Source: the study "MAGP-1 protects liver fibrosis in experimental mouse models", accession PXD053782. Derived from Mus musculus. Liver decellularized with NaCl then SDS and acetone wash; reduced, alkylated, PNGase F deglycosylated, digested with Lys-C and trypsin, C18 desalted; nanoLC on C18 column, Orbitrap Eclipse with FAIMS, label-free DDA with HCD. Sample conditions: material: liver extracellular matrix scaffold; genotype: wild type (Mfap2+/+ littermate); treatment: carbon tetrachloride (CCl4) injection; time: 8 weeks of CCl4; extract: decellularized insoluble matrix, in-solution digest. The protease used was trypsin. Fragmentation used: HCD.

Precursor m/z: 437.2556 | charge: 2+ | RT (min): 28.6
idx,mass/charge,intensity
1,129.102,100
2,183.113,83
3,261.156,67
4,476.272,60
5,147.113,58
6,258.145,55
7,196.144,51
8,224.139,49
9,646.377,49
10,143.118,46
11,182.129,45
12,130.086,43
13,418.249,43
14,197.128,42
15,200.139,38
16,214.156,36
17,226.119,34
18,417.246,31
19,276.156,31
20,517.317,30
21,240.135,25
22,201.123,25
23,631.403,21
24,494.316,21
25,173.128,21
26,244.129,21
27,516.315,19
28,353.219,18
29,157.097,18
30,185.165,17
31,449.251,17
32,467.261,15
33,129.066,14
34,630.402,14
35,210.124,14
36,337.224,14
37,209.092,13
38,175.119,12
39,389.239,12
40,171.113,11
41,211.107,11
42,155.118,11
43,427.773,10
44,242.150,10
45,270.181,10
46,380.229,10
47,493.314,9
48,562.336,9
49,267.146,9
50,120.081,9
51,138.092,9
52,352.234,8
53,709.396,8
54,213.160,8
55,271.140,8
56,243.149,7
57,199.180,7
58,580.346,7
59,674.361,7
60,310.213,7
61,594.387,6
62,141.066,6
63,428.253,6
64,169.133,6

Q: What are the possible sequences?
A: QVGISLEK
Probability: 99%

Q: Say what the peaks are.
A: 129.10 [y1-H2O+], 476.27 [y4+], 147.11 [y1+], 258.15 [y2-H2O+], 646.38 [y6+], 130.09 [y1-NH3+], 200.14 [a2+], 276.16 [y2+], 467.26 [b5-H2O+], 210.12 [b2-H2O+], 389.24 [y3+], 211.11 [b2-NH3+], 270.18 [int VGI], 380.23 [b4-H2O+], 267.15 [b3-H2O+], 580.35 [b6-H2O+], 428.25 [p-H2O++]